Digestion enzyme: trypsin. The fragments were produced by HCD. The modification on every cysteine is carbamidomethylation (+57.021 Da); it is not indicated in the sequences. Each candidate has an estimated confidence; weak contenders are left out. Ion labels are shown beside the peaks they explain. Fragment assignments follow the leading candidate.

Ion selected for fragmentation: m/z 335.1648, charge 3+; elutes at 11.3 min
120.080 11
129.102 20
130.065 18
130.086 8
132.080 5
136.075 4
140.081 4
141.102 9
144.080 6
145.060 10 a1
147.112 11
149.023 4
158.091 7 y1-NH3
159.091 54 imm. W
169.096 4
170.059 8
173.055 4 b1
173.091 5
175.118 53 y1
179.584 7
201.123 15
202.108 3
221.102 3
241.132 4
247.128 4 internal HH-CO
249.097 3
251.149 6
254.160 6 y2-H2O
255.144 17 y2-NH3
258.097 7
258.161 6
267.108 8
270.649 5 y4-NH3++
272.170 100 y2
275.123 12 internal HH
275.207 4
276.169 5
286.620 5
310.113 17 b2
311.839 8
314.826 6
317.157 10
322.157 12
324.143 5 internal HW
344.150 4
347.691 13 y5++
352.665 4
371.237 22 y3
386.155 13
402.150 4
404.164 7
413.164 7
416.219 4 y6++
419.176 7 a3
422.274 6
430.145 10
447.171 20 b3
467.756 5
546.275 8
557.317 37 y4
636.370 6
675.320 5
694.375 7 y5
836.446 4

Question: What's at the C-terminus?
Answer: Residue: arginine (R).

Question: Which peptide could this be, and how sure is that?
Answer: (carb)-EHHWVPR
Chance of being right: 99%

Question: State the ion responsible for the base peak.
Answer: Peak m/z 272.170 -> y2: the last 2 residues (PR), charge 1+.